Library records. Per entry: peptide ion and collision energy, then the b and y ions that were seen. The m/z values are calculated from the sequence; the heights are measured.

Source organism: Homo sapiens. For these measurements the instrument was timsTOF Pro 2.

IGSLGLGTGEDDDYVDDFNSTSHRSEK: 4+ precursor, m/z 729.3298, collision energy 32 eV
258.145 212 b3
428.250 360 b5
519.289 174 y4
523.255 560 y9^2
541.334 148 b6
596.789 609 y10^2
598.356 261 b7
654.302 435 y11^2
699.404 352 b8
711.816 859 y12^2
743.379 329 y6
756.425 322 b9
761.350 999 y13^2
842.882 795 y14^2
844.427 212 y7
885.468 337 b10
900.395 257 y15^2
957.909 477 y16^2
1000.495 250 b11
1015.422 227 y17^2
1045.502 189 y9
1079.943 307 y18^2
1108.454 810 y19^2
1115.521 204 b12
1158.978 254 y20^2
1187.489 261 y21^2
1192.571 280 y10
1230.548 310 b13
1307.597 185 y11

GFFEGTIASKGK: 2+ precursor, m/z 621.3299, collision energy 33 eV
332.229 222 y3
419.261 353 y4
490.298 378 y5
603.382 231 y6
704.430 550 y7
761.452 999 y8
823.398 101 b8
890.494 424 y9
1037.563 483 y10
1095.547 264 b11

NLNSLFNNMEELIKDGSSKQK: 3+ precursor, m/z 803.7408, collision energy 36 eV
228.134 179 b2
275.171 183 y2
342.177 212 b3
429.209 217 b4
542.293 199 b5
634.352 20 y6
681.367 221 y12^2
689.362 165 b6
749.379 170 y7
803.405 425 b7
803.909 341 y14^2
860.930 405 y15^2
877.474 129 y8
934.465 700 y16^2
991.007 278 y17^2
1034.523 285 y18^2
1048.488 147 b9
1091.544 999 y19^2

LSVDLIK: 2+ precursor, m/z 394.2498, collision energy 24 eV
260.197 350 y2
373.281 210 y3
415.219 514 b4
488.308 397 y4
528.303 373 b5
587.376 458 y5
674.408 999 y6

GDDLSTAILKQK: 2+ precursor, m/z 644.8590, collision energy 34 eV
288.083 578 b3
401.167 482 b4
403.266 990 y3
488.199 369 b5
516.350 565 y4
629.434 382 y5
660.284 421 b7
700.472 413 y6
773.368 265 b8
801.519 265 y7
886.452 304 b9
888.551 999 y8
1001.635 530 y9
1116.662 204 y10